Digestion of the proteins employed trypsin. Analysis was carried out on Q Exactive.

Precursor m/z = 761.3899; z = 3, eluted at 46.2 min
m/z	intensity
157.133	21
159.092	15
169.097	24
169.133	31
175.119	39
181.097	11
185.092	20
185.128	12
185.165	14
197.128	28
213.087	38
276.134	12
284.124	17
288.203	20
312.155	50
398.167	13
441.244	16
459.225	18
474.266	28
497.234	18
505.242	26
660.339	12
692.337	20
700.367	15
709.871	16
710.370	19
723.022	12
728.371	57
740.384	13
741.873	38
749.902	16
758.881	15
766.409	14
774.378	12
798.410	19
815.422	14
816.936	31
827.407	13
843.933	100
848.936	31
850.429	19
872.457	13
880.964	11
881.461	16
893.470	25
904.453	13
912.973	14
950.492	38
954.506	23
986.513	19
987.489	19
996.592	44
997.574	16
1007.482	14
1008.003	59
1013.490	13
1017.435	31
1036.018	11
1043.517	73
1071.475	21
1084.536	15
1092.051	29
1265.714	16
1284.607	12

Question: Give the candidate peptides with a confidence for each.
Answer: VPADNVGMVGVRDVVGQDGLER
Estimated confidence: very strong, 99%

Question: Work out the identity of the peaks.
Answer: a2 169.13, y1 175.12, b2 197.13, PAD internal 284.12, PADN internal 398.17, y4 474.27, b5 497.23, y13^2 700.37, y21^3 728.37, y14^2 749.90, y7 774.38, y15^2 815.42, y16^2 843.93, y17^2 893.47, y18^2 950.49, y9-H2O 954.51, y19^2 1008.00, y20^2 1043.52, y21^2 1092.05